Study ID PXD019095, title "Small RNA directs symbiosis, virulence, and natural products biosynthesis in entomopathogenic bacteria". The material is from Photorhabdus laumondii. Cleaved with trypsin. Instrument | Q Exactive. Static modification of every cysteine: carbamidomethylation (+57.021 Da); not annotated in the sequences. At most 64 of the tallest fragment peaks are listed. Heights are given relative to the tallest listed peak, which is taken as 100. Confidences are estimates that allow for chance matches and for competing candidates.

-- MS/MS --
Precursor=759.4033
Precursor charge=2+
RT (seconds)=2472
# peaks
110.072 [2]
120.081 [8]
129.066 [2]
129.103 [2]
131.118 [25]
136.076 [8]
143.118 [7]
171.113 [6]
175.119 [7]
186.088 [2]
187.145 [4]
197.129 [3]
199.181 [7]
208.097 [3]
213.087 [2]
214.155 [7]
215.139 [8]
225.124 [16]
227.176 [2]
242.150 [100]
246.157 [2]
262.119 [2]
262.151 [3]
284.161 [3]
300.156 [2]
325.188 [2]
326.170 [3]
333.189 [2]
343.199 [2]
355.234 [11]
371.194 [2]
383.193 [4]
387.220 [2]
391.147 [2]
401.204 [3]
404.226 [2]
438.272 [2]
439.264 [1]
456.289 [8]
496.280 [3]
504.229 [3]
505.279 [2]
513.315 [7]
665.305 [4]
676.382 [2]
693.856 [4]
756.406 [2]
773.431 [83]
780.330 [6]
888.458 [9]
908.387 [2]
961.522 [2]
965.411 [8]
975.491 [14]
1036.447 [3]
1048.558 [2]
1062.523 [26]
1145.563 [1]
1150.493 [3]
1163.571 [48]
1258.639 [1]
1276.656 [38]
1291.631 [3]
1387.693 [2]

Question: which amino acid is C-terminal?
R = arginine.

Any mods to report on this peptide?
Negative.

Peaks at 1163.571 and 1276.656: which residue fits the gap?
Gap of 113.085 observed, consistent with residue mass 113.084 for leucine or isoleucine (L/I).

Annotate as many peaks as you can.
175.12: y1, 246.16: y2, 513.32: y5, 676.38: y6, 773.43: y7, 387.22: y7^2, 888.46: y8, 975.49: y9, 1163.57: y11, 1276.66: y12, 242.15: b2, 355.23: b3, 756.41: y7-NH3, 1145.56: y11-H2O, 1258.64: y12-H2O, 1387.69: y13-NH3, 693.86: y13-H2O^2, 225.12: b2-NH3, 438.27: b4-H2O, 214.16: a2, 187.15: internal-IT-CO, 197.13: internal-IT-H2O, 213.09: internal-DP, 215.14: internal-IT, 325.19: internal-QIT-H2O, 343.20: internal-QIT, 391.15: internal-TSSD, 136.08: imm Y

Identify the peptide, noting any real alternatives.
LQITSSDPYGPLAR 99%
Likely also present: AVETIATAGYFNAGQDCTAASR (3+, m/z 758.69): 171.11: b2, 262.15: y2, 300.16: b3, 333.19: y3, 401.20: b4, 404.23: y4, 505.28: y5, 665.31: y6, 780.33: y7, 908.39: y8, 965.41: y9, 1036.45: y10, 1150.49: y11